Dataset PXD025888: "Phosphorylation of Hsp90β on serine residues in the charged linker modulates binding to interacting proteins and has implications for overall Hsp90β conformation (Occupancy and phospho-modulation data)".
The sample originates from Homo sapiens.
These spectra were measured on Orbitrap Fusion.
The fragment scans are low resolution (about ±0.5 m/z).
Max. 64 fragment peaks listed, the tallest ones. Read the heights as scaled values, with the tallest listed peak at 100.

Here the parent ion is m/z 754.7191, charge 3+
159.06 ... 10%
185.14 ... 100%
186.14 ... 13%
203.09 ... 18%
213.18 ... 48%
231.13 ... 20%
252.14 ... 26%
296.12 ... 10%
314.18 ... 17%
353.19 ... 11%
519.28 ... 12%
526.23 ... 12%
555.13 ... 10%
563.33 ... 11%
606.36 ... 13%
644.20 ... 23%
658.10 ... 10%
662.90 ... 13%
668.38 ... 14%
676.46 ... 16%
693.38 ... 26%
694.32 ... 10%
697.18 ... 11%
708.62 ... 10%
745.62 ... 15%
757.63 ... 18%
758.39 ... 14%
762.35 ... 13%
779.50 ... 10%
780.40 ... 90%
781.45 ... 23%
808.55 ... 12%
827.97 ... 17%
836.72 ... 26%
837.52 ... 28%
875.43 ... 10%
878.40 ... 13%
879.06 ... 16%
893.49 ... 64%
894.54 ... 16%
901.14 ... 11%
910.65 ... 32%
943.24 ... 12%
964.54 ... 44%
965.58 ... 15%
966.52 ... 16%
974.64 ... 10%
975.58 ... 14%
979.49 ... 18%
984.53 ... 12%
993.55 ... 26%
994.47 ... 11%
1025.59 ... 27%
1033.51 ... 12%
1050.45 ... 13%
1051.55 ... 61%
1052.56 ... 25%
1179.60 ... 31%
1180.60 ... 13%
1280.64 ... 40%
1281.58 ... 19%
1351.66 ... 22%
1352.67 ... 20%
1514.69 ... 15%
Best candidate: LVTEM[+15.9949]GTYATQSALSSSR[+10.0083]PTK[+8.0142]
Confidence: 99%
Modifications: oxidation on M5, a heavy SILAC label on R18 and a heavy SILAC label on K21
Theoretical neutral mass: 2261.1328 Da
Error: +1.2 ppm
Source protein: Coatomer subunit beta (COPB1, P53618)
Position in protein: 514-534
Species: Homo sapiens
Precursor neutral mass: 2261.135 Da
Residues whose order the peaks leave open: L1-V2, M5-G6, P19-K21
Marked peaks:
m/z 185.14: a2
m/z 213.18: b2
m/z 296.12: b3-H2O
m/z 314.18: b3
m/z 353.19: y3
m/z 519.28: y4
m/z 526.23: y10++
m/z 606.36: y5
m/z 676.46: y13++ or b13-H2O++
m/z 693.38: y6
m/z 694.32: y6 13C
m/z 762.35: y7-H2O
m/z 780.40: y7
m/z 781.45: y7 13C
m/z 808.55: y15++
m/z 827.97: y16-H2O++
m/z 875.43: y8-H2O
m/z 893.49: y8
m/z 894.54: y8 13C
m/z 910.65: y17++
m/z 964.54: y9
m/z 965.58: y9 13C
m/z 1025.59: y19++
m/z 1033.51: y10-H2O
m/z 1051.55: y10
m/z 1052.56: y10 13C
m/z 1179.60: y11
m/z 1180.60: y11 13C
m/z 1280.64: y12
m/z 1281.58: y12 13C
m/z 1351.66: y13
m/z 1352.67: y13 13C
m/z 1514.69: y14